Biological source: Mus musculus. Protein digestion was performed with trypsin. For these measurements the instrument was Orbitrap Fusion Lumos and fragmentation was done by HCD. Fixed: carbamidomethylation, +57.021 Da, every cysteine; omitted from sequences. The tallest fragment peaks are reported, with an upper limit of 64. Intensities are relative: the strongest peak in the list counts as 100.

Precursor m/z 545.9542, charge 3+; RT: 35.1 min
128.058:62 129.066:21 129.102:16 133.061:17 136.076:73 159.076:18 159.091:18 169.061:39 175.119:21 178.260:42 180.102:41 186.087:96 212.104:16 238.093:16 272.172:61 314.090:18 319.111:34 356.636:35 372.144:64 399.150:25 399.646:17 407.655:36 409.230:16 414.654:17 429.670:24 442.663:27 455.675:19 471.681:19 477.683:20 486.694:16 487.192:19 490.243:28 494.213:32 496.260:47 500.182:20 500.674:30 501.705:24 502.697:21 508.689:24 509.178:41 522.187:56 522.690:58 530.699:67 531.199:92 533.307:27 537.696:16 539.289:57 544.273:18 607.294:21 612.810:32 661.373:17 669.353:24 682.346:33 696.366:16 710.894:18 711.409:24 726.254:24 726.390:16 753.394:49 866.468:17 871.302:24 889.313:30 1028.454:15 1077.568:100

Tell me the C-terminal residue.
K = lysine.

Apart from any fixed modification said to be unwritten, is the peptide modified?
Yes, list oxidation on M5.

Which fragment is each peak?
533.307: y5, 696.366: y6, 753.394: y7, 866.468: y8, 1077.568: y10, 539.289: y10++, 612.810: y11++, 669.353: y12++, 186.087: b2, 129.102: y1-H2O, 169.061: b2-NH3, 136.076: immonium Y

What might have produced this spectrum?
GQILM[Oxidation]PNIGYGSNKK
Match confidence: 99%
Other contenders: none

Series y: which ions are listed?
y5, y6, y7, y8, y10, y11 and y12.